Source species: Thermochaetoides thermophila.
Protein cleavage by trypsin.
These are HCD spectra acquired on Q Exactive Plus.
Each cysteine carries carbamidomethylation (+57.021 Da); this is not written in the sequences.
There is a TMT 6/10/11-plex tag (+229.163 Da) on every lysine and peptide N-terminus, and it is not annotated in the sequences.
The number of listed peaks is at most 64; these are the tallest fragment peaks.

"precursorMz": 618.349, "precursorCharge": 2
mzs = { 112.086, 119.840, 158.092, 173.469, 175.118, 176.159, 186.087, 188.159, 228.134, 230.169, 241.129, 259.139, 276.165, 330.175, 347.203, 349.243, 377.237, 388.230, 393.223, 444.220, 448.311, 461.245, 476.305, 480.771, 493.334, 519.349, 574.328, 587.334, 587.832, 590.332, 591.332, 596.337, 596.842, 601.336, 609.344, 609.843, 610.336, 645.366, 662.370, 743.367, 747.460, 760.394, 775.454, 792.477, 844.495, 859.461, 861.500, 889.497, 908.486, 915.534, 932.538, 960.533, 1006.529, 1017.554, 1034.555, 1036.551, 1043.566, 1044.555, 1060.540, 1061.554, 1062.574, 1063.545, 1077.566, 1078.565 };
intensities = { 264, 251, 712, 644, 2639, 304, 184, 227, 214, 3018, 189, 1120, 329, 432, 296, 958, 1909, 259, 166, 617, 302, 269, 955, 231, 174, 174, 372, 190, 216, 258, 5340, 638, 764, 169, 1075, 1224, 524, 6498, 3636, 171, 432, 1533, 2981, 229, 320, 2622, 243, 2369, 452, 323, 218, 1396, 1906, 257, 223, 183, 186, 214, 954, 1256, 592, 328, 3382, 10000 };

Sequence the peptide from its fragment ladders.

The precursor m/z of 618.349 at charge 2+ translates to a neutral mass of 1234.683 Da.

The y series is read from the C-terminus and starts from water plus a proton (19.018):
y1 175.118: +156.100 = R
y2 276.165: +101.047 = T
y3 347.203: +71.038 = A
y4 461.245: +114.042 = N
y5 574.328: +113.083 = L/I
y6 645.366: +71.038 = A
y7 760.394: +115.028 = D
y8 859.461: +99.067 = V
From the last y ion up to MH+: 376.23 = F with the terminal +229.16

Series: b; read from: N-terminus; start: a proton (1.007):
b1 377.237: +376.230 = F with the terminal +229.16
b2 476.305: +99.068 = V
b3 591.332: +115.027 = D
b4 662.370: +71.038 = A
b5 775.454: +113.084 = L/I
b6 889.497: +114.043 = N
b7 960.533: +71.036 = A
Whole peptide (MH+, less water) minus the last b ion: 257.15 = a gap (could be R + T, in either order)

The matching peptide is FVDALNATR; 1234.687 Da is its calculated mass. The ladders do not distinguish L from I.

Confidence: 99%
Ions assigned: {"112.086": "R-17 immonium", "158.092": "y1-17", "175.118": "y1", "186.087": "NA internal", "228.134": "LN internal", "230.169": "intact tag", "259.139": "y2-17", "276.165": "y2", "330.175": "y3-17", "347.203": "y3", "349.243": "a1", "377.237": "b1", "444.220": "y4-17", "448.311": "a2", "461.245": "y4", "476.305": "b2", "574.328": "y5", "591.332": "b3", "609.344": "precursor-18^2", "609.843": "precursor-18^2 M+1", "645.366": "y6", "662.370": "b4", "743.367": "y7-17", "747.460": "a5", "760.394": "y7", "775.454": "b5", "859.461": "y8", "861.500": "a6", "889.497": "b6", "932.538": "a7", "960.533": "b7", "1043.566": "b8-18", "1044.555": "b8-17"}
Another precursor seems to contribute: VALTTEAFR (2+, m/z 618.86): y3 393.223, b6 844.495, y8 908.486, b7 915.534